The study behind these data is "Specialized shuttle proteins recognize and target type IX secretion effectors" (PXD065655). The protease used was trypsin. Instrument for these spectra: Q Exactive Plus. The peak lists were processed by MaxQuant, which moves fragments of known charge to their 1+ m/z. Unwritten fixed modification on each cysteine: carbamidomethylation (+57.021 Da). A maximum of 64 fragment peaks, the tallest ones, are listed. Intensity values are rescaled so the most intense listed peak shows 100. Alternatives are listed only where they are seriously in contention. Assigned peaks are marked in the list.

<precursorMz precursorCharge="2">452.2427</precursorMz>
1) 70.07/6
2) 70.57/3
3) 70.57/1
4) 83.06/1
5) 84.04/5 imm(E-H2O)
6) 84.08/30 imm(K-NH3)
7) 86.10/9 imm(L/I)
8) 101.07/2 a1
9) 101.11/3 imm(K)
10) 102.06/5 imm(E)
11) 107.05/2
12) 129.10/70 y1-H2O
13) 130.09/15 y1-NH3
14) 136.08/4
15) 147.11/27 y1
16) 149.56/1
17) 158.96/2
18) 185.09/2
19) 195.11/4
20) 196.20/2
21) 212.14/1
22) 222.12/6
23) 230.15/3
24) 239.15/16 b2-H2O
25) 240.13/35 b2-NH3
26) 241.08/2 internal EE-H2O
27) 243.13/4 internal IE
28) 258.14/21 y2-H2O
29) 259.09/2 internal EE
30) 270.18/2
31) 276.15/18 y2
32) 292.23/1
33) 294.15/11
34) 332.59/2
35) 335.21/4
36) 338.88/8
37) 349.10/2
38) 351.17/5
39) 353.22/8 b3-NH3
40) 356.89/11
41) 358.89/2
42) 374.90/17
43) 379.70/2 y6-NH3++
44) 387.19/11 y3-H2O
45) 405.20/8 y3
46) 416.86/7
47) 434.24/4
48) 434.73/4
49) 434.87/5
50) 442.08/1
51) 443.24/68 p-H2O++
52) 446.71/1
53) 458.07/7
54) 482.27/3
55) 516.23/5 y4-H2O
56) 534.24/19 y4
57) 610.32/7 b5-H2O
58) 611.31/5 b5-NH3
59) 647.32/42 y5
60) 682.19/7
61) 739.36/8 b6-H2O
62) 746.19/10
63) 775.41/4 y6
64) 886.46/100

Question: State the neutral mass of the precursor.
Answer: 902.471 Da [(m/z − 1.00728) × 2].

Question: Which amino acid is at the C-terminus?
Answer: Residue: lysine (K).

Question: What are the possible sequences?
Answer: QKIEEEK
Certainty: very strong, 99%